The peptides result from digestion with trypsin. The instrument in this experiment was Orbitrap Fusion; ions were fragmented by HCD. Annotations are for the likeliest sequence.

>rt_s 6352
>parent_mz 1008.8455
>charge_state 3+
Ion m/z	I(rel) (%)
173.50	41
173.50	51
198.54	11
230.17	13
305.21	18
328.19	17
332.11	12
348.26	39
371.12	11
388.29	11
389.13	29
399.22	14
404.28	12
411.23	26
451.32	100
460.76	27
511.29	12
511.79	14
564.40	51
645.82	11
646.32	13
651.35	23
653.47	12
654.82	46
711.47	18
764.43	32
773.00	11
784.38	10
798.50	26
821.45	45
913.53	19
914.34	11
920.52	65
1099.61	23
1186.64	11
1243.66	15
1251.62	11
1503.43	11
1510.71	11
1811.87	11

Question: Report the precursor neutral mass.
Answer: In daltons, 3023.515, from (m/z − 1.00728) × 3.

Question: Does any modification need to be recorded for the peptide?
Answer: Yes, the peptide has a TMTpro tag on the N-terminus, carbamidomethylation on C3 and a TMTpro tag on K23.

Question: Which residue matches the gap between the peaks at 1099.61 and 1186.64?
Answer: The difference is 87.03, which corresponds to serine (S), residue mass 87.03.

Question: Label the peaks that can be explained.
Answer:
y_1: 451.32
y_2: 564.40
y_3: 711.47
y_4: 798.50
y_5: 913.53
y_6: 1099.61
y_7: 1186.64
y_8: 1243.66
b_1: 404.28
b_3: 651.35
b_4: 764.43
b_5: 821.45
b_6: 920.52
b_9: 1251.62
b_12: 1510.71
int(TDD): 332.11
int(TDDG): 389.13
tag ion: 305.21

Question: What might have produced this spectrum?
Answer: [TMTpro]-VSC[Carbamidomethyl]LGVTDDGMAVATGSWDSFLK[TMTpro]
Conf.: 99%

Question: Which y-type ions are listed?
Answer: y1, y2, y3, y4, y5, y6, y7 and y8.

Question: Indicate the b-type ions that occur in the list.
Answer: b1, b3, b4, b5, b6, b9 and b12.

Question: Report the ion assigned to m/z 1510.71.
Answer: At m/z 1510.71: b_12, corresponding to the first 12 residues (VSCLGVTDDGMA), charge 1+.